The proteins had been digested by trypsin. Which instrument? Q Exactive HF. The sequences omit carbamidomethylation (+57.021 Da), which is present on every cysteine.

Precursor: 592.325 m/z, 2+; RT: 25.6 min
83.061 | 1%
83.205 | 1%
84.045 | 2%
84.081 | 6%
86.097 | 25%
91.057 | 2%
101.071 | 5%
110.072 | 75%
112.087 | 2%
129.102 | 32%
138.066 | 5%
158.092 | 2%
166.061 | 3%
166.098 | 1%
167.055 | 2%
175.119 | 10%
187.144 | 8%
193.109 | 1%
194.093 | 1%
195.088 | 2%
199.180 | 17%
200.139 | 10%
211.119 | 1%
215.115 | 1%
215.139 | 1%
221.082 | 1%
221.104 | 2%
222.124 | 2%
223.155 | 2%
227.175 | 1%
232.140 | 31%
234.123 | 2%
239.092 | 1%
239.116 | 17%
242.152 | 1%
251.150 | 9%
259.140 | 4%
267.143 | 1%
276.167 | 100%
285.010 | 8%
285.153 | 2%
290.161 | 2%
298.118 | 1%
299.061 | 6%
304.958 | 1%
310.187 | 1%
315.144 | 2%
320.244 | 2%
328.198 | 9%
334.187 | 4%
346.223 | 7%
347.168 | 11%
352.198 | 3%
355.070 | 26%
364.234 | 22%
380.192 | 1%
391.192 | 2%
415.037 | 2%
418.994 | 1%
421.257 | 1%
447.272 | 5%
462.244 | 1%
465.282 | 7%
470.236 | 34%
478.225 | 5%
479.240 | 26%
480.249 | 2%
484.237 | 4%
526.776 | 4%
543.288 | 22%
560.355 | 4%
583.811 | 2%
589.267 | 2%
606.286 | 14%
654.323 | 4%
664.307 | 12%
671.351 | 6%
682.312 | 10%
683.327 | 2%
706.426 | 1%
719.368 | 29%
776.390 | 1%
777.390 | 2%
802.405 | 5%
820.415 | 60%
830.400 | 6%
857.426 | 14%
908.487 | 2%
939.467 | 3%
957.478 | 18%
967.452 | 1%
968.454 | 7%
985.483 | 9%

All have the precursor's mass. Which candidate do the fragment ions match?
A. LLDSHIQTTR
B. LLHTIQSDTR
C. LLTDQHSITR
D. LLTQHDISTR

Answer: B

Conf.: high, 99%
Fragment assignments: y1 175.119, y2 276.167, y3 391.192, y4 478.225, y5 606.286, y6 719.368, y7 820.415, y8 957.478, y8^2+ 479.240, b2 227.175, b3 364.234, b4 465.282, b6 706.426, b8 908.487, y1-NH3 158.092, y2-NH3 259.140, y7-H2O 802.405, y8-H2O 939.467, y8-H2O^2+ 470.236, y9-H2O^2+ 526.776, b3-H2O 346.223, b4-H2O 447.272, b5-H2O 560.355, a2 199.180, precursor-NH3^2+ 583.811, int(TI-CO) 187.144, int(HT-CO) 211.119, int(TI) 215.139, int(HT-H2O) 221.104, int(LH-CO) 223.155, int(HT) 239.116, int(IQ) 242.152, int(LH) 251.150, int(LHT-H2O) 334.187, int(LHT) 352.198, imm(Q-NH3) 84.045, imm(L/I) 86.097, imm(Q) 101.071, imm(H) 110.072, imm(R-NH3) 112.087